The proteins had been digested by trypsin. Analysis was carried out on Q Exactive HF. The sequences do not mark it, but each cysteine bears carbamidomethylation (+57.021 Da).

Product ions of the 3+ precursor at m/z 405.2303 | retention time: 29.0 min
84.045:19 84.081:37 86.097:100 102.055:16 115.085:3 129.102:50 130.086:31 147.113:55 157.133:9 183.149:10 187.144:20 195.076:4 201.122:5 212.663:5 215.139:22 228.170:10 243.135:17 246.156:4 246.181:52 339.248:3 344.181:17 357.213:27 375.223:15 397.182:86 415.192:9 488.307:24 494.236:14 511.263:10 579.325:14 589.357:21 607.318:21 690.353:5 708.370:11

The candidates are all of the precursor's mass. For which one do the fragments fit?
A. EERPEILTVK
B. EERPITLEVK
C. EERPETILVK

B, which is EERPITLEVK.

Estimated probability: 0.99
Assigned peaks:
* 147.113 = y1
* 246.181 = y2
* 375.223 = y3
* 488.307 = y4
* 589.357 = y5
* 415.192 = b3
* 129.102 = y1-H2O
* 130.086 = y1-NH3
* 228.170 = y2-H2O
* 357.213 = y3-H2O
* 397.182 = b3-H2O
* 494.236 = b4-H2O
* 607.318 = b5-H2O
* 708.370 = b6-H2O
* 102.055 = a1
* 187.144 = internal IT-CO
* 215.139 = internal IT
* 243.135 = internal LE
* 344.181 = internal TLE
* 84.045 = imm E-H2O
* 84.081 = imm K-NH3
* 86.097 = imm L/I